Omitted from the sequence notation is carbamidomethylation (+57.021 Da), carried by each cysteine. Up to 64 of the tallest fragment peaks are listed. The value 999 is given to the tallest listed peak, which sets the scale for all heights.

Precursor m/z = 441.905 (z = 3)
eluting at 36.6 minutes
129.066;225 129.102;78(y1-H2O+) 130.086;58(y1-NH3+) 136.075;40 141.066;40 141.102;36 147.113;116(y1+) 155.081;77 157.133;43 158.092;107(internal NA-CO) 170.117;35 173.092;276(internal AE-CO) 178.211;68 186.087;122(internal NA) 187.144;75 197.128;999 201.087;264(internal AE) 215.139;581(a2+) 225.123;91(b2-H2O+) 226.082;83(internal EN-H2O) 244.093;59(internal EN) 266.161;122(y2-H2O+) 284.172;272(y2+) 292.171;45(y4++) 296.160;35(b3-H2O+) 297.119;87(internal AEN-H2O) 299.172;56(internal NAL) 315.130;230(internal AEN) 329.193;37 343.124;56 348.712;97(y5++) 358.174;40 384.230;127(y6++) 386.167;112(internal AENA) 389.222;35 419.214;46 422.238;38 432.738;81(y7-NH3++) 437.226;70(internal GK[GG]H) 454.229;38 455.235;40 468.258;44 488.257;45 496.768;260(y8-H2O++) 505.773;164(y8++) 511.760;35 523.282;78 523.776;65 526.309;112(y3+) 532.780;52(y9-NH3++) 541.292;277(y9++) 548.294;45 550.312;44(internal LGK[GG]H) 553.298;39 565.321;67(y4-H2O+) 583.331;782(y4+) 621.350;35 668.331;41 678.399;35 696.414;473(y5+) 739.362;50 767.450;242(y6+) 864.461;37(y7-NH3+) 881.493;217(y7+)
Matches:
1. EIAENALGK[GG]HK (confidence 99%)
Modifications: a diglycine remnant of ubiquitin on K9
Order not shown by the fragments: E1-I2

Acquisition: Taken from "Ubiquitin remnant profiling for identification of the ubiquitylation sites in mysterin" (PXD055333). The sample comes from Homo sapiens. Enzyme: trypsin. Spectra were recorded on Orbitrap Fusion Lumos using HCD fragmentation.